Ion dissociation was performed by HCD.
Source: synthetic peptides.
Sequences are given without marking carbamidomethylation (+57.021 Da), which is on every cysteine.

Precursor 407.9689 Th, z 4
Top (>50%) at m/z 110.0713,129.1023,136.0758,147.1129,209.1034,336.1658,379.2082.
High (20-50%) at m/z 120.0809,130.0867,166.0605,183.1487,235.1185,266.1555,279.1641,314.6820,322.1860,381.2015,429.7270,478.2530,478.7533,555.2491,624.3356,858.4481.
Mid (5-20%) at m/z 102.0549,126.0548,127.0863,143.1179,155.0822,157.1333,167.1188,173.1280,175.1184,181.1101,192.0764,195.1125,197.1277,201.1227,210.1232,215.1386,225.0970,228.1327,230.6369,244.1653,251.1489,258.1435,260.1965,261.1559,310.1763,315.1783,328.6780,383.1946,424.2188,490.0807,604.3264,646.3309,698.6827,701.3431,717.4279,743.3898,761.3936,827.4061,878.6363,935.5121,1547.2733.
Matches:
* AHLGPTPPPHSLNYK [0.99]
Mods: none
Chemical formula: C75H113N21O20
Matched intensity: 63%
Interpreted peaks: y1 at 147.11 | y2 at 310.18 | y3 at 424.22 | y5 at 624.34 | y6 at 761.39 | y6^2 at 381.20 | y7 at 858.45 | y7^2 at 429.73 | y8^2 at 478.25 | b2 at 209.10 | b3 at 322.19 | b4 at 379.21 | y1-H2O at 129.10 | y1-NH3 at 130.09 | y6-H2O at 743.39 | b7-H2O^2 at 328.68 | a2 at 181.11 | int. GP-CO at 127.09 | int. GP at 155.08 | int. PP-CO at 167.12 | int. SL-CO at 173.13 | int. PP at 195.11 | int. SL at 201.12 | int. HS at 225.10 | int. LN at 228.13 | int. PH at 235.12 | int. HL at 251.15 | int. PPHSLN at 646.33 | immonium H at 110.07 | immonium Y at 136.08 | y8^2+i at 478.75